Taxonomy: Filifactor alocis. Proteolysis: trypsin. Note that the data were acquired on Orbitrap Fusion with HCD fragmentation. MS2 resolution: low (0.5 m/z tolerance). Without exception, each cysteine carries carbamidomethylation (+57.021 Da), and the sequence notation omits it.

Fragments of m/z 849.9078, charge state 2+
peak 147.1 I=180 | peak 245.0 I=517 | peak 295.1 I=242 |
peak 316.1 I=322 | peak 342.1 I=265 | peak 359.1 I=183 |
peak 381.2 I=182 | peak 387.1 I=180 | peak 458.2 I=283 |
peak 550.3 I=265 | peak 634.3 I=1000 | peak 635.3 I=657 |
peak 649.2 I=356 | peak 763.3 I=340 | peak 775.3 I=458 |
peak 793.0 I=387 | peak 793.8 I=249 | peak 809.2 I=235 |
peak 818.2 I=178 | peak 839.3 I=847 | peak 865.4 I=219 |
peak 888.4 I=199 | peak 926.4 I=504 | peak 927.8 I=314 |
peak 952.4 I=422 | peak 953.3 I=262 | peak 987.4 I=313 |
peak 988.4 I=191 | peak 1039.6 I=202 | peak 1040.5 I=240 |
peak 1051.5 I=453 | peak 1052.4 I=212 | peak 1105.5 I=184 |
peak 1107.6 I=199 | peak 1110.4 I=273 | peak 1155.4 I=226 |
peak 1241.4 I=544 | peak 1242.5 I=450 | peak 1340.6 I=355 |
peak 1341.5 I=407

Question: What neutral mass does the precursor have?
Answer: 1697.801 Da. Working: subtract the proton mass 1.00728 from the m/z, then multiply by 2.

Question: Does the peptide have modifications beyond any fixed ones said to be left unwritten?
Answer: Yes, it has oxidation on M3.

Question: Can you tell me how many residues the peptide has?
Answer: Its length is 15 residues.

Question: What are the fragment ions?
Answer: y1 147.1, y6 634.3, y7 763.3, y8 926.4, y9 1039.6, y11 1241.4, y12 1340.6, y14^2+ 793.0, b3 359.1, b4 458.2, b3-17 342.1, y11 isotope 1242.5

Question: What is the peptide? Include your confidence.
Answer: NPM[Oxidation]VSDLYEPGSVFK [0.99]

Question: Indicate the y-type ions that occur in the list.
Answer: y1, y6, y7, y8, y9, y11, y12 and y14.

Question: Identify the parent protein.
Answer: Stage V sporulation protein D (HMPREF0389_00303, D6GRU7), residues 319 to 333.

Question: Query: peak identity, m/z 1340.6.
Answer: It is y12 at m/z 1340.6: the last 12 residues (VSDLYEPGSVFK), charge 1+.

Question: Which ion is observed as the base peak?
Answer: Identity of m/z 634.3: y6 - the last 6 residues (PGSVFK), charge 1+.